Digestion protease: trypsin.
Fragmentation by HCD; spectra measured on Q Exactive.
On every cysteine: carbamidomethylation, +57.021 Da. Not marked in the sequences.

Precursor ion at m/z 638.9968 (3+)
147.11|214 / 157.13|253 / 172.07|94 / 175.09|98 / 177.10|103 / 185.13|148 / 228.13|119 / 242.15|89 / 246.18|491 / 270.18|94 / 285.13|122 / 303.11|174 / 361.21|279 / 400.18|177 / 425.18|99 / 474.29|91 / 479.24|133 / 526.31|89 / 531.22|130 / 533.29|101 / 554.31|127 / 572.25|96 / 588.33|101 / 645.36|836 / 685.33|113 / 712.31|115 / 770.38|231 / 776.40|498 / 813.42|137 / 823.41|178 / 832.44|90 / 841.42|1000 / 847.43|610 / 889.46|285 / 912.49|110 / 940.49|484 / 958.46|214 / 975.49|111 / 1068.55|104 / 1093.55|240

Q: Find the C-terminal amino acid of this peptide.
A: K (lysine).

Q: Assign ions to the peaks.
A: y1 +K = 147.11; y2 +V = 246.18; y3 +D = 361.21; y4 +L = 474.29; y5 +N = 588.33; y6 +G = 645.36; y7 +M = 776.40; y8 +A = 847.43; y9 +Q = 975.49; y15^2 = 823.41; b3 +GVI = 270.18; b5 +FH = 554.31; b7 +TD = 770.38; b8 +A = 841.42; b9 +V = 940.49; b10 +Q = 1068.55; y9-NH3 = 958.46; y9-H2O^2 = 479.24; a5 = 526.31; a8 = 813.42; a9 = 912.49; int(GN) = 172.07; int(VQ) = 228.13; int(FH) = 285.13; int(MGN) = 303.11; int(GNLD) = 400.18; int(HTDA) = 425.18

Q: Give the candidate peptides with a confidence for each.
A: GVIFHTDAVQAMGNLDVK
Confidence: almost certain

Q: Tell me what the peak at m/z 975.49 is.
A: That's y9 at m/z 975.49, in other words the last 9 residues (QAMGNLDVK), charge 1+.

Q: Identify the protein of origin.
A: Cysteine desulfurase IscS (iscS1, L7VQR6, Thermoclostridium stercorarium), residues 172 to 189.

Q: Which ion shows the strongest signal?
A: The ion b8 accounts for m/z 841.42: the first 8 residues (GVIFHTDA), charge 1+.